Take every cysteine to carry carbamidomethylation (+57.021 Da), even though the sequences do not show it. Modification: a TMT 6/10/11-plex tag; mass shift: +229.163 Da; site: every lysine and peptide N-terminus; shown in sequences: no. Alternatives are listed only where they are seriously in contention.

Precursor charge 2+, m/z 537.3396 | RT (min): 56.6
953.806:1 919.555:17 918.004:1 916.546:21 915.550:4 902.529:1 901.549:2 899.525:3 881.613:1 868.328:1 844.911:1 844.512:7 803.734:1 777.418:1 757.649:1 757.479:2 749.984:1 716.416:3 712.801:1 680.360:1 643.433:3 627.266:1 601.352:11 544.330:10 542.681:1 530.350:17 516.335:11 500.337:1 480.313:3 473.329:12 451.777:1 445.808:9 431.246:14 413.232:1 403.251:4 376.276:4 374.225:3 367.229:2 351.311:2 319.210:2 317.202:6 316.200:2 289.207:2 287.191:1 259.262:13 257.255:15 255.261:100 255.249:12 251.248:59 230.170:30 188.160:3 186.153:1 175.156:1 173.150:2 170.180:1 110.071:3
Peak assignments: {"376.276": "y1", "473.329": "y2", "530.350": "y3", "643.433": "y4", "287.191": "b1", "374.225": "b2", "431.246": "b3", "544.330": "b4", "601.352": "b5", "413.232": "b3-H2O", "403.251": "a3", "516.335": "a4", "230.170": "whole tag"}
Peptide call: GSGIGPK
ID confidence: 99%
Not ruled out: none
Formula: C42[13C]8H86N10[15N]2O13
Precursor error: +0.0 ppm
Intensity explained: 28%
Bonds covered: 6 of 6
Protein match: WW domain-containing protein (MGAL_10B069612, A0A8B6GCC4)
Protein positions: 71-77
Measured neutral mass: 1072.665 Da
Residues the ladder does not order: none

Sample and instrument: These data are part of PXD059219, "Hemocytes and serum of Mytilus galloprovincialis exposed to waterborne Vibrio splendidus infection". The sample comes from Mytilus galloprovincialis. Protein digestion was performed with trypsin. Acquired on LTQ Orbitrap Elite.